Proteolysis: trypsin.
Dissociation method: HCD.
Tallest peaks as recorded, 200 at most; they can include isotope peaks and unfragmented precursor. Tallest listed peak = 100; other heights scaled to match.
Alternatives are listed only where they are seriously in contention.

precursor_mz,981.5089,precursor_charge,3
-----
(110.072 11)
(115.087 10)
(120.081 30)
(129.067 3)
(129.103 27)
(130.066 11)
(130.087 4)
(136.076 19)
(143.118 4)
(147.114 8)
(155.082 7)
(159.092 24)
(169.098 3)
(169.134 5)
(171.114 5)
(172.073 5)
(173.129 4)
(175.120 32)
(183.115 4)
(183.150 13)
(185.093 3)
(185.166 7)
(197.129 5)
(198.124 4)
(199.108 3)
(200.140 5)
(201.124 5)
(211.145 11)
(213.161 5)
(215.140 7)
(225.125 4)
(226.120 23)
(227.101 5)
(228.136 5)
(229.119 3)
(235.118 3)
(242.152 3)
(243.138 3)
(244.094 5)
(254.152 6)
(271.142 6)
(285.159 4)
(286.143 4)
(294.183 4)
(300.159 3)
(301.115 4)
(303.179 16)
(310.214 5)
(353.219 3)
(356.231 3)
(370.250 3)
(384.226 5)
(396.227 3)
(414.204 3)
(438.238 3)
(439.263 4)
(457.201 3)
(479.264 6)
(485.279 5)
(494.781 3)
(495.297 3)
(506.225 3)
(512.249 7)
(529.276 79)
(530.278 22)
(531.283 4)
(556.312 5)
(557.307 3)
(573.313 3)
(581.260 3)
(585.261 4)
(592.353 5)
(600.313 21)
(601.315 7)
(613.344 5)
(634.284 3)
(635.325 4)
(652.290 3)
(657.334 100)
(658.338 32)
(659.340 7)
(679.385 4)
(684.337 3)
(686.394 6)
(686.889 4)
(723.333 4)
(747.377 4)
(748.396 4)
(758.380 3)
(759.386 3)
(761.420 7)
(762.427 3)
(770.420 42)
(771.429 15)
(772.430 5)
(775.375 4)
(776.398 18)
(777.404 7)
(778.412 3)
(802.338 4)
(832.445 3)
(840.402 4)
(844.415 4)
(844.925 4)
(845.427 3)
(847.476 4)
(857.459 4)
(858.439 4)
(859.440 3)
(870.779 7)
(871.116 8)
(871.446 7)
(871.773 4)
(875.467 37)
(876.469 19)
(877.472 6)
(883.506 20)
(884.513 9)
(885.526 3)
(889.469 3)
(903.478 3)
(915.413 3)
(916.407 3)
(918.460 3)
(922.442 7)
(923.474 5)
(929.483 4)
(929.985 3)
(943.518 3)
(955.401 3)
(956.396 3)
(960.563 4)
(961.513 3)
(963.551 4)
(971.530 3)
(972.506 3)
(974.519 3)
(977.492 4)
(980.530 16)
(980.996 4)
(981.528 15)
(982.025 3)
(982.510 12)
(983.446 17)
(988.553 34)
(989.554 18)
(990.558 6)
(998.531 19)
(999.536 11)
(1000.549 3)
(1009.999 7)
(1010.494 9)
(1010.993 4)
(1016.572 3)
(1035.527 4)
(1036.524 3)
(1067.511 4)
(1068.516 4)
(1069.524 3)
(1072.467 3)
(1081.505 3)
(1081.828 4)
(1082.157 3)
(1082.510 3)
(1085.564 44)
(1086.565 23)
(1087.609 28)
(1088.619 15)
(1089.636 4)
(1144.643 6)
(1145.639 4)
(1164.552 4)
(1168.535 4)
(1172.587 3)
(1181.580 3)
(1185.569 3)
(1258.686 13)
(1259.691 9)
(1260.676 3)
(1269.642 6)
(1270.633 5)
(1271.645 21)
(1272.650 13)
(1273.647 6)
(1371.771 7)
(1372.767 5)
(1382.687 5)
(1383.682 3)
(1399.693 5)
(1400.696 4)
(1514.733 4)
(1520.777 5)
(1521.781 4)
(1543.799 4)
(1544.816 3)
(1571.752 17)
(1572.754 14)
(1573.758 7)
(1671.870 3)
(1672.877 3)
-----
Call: KLQDAGYVIVGNIGDQWSDLLGAPEGAR
Match probability: 0.70
Runners-up: KLQDAGYVIVGNIGDQWSDILGAPEGAR 0.30
The I/L forms fit the peaks equally well.
Assigned peaks, assuming the first:
* 657.33 = y7
* 529.28 = y5
* 1085.56 = y11
* 770.42 = y8
* 875.47 = b8
* 988.55 = b9
* 175.12 = y1
* 658.34 = y7 M+1
* 159.09 = imm W
* 1086.57 = y11 M+1
* 226.12 = internal GAP
* 530.28 = y5 M+1
* 600.31 = y6
* 1271.65 = y12
* 883.51 = y9
* 998.53 = y10
* 876.47 = b8 M+1
* 136.08 = imm Y
* 989.55 = b9 M+1
* 776.40 = b7
* 1571.75 = y15
* 303.18 = y3
* 771.43 = y8 M+1
* 1572.75 = y15 M+1
* 1272.65 = y12 M+1
* 1258.69 = b12
* 999.54 = y10 M+1
* 884.51 = y9 M+1
* 1259.69 = b12 M+1
* 777.40 = b7 M+1
* 601.32 = y6 M+1
* 512.25 = y5-NH3
* 1371.77 = b13
* 659.34 = y7 M+2
* 1573.76 = y15 M+2
* 185.17 = internal VI-CO
* 271.14 = internal VGN
* 686.39 = b13^2
* 1273.65 = y12 M+2
* 990.56 = b9 M+2
* 877.47 = b8 M+2
* 1144.64 = b11
* 200.14 = internal NI-CO
* 213.16 = internal VI
* 1399.69 = y13
* 172.07 = internal GN
* 244.09 = internal QD
* 201.12 = internal DL-CO
* 485.28 = b4
* 1382.69 = y13-NH3
* 228.14 = internal NI
* 556.31 = b5
* 1372.77 = b13 M+1
* 384.23 = internal IVGN
* 171.11 = internal IG
* 772.43 = y8 M+2
* 929.48 = b17^2
* 1400.70 = y13 M+1
* 301.12 = internal GDQ
* 847.48 = a8
* 858.44 = b8-NH3
* 531.28 = y5 M+2
* 286.14 = internal IGD
* 686.89 = b13^2 M+1
* 857.46 = b8-H2O
* 143.12 = internal IG-CO
* 285.16 = internal GNI
* 1145.64 = b11 M+1
* 1514.73 = y14
* 370.25 = b3
* 1000.55 = y10 M+2
* 242.15 = internal LQ
* 1383.68 = y13-NH3 M+1
* 1671.87 = b16
* 494.78 = b9^2
* 243.14 = b4^2
* 778.41 = b7 M+2
* 414.20 = internal IGDQ
* 929.99 = b17^2 M+1
* 758.38 = b7-H2O
* 169.10 = internal AP
* 971.53 = b9-NH3
* 353.22 = b3-NH3
* 229.12 = internal DL
* 438.24 = b8^2
* 1672.88 = b16 M+1
* 129.07 = internal AG
* 759.39 = b7-H2O M+1
* 859.44 = b8-NH3 M+1
Probably mixed in: VSFPPVQAVPSFPSSFPHLFSGNDNIR [z=3] - y7 775.38, y8 922.44, y9 1035.53, y10 1172.59, y11 1269.64